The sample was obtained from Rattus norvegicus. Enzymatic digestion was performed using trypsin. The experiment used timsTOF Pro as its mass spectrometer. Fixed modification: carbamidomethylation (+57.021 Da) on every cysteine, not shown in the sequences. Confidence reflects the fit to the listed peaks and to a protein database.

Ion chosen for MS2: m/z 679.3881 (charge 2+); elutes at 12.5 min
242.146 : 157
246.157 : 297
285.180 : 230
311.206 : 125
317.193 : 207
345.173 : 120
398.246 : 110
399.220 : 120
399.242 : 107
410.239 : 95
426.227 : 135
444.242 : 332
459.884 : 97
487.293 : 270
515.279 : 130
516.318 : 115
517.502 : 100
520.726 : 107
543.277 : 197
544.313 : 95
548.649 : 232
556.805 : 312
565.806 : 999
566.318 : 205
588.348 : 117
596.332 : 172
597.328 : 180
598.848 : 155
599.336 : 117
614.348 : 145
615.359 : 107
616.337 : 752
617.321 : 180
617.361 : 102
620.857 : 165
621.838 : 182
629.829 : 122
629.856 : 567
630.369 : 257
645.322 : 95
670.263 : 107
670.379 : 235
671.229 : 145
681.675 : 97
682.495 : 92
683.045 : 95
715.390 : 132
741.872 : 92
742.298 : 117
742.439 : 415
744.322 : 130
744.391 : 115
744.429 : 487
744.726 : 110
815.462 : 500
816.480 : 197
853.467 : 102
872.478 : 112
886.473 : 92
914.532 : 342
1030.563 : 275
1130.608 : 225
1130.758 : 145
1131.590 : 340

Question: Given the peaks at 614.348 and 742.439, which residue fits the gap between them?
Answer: It works out to 128.091, which fits lysine (K) (residue mass 128.095).

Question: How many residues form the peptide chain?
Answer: Its length is 13 residues.

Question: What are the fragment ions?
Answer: 565.806 y11 2+, 616.337 y6, 629.856 y12 2+, 815.462 y8, 744.429 y7, 742.439 b7, 914.532 y9, 444.242 b4, 556.805 y11-H2O 2+, 246.157 y2, 487.293 y5, 670.379 precursor-H2O 2+, 1130.608 y11, 317.193 y3, 597.328 b6-NH3, 596.332 b6-H2O, 620.857 y12-H2O 2+, 242.146 internal VAA, 614.348 b6, 426.227 b4-H2O, 515.279 y10 2+, 311.206 b3-H2O, 345.173 internal KTD, 853.467 b8-H2O

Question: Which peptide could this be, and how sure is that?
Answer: VKTDVAKEVAAAR
P(correct): 0.99

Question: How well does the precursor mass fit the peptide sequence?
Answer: The computed m/z is 679.3935; the error is therefore -8.0 ppm.

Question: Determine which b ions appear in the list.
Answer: b4, b6 and b7.

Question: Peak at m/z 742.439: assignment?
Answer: mz=742.439; ion=b7; description=the first 7 residues (VKTDVAK), charge 1+